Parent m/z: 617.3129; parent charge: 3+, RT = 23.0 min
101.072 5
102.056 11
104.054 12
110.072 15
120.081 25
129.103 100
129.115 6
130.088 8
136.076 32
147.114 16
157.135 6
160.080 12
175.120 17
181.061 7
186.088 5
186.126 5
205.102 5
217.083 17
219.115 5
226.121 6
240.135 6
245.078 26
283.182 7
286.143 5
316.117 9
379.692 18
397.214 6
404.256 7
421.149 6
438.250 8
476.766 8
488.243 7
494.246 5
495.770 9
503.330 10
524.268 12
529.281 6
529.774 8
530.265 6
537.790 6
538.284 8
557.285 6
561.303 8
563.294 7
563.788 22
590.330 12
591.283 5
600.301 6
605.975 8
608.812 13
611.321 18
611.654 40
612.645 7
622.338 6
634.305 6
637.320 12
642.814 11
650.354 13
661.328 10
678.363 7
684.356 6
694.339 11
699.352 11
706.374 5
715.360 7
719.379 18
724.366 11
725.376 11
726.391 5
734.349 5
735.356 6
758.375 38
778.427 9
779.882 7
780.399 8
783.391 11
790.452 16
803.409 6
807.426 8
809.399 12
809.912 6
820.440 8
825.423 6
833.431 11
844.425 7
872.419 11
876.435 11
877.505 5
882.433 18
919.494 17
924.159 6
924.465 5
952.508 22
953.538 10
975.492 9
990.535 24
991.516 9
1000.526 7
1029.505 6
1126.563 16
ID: YKEGVFPFYEASREK
Est. probability: 99%
Mods: none
Formula: C87H124N20O25
Mass error: +6.6 ppm
Share of listed intensity explained: 35%
Bonds covered: 9 of 14
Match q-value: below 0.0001
Source protein: UPF0735 ACT domain-containing protein DEACI_2608 (DEACI_2608, A0A8S0WPM4)
Position in protein: 55-69
Observed mass: 1848.917 Da
Order not fixed by the main ion series: Y1-K2, G4-V5, A11-E14
Fragment ions: 102.056 immonium E; 120.081 immonium F; 129.103 y1-H2O; 129.115 immonium R; 130.088 y1-NH3; 136.076 immonium Y; 147.114 y1; 557.285 b9-H2O++; 563.788 y9++; 590.330 y5; 611.321 precursor-H2O+++; 611.654 precursor-H2O+++ isotope; 637.320 y10++; 706.374 b6-H2O; 715.360 y12++; 719.379 y6; 724.366 b6; 779.882 y13++; 803.409 b7-H2O; 882.433 y7; 1029.505 y8; 1126.563 y9

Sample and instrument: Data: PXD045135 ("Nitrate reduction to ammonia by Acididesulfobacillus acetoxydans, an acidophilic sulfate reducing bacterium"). The sample originates from Acididesulfobacillus acetoxydans. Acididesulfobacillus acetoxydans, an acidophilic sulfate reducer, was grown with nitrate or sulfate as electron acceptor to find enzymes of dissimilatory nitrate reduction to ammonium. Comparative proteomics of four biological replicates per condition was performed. Experimental condition: strain: DSM 29876; material: cells; medium: anoxic basal medium with glycerol and yeast extract; time: mid-exponential phase; treatment: nitrate as electron acceptor (20 mM nitrate). Digestion of the proteins employed trypsin. Measured on Orbitrap Exploris 480 (HCD).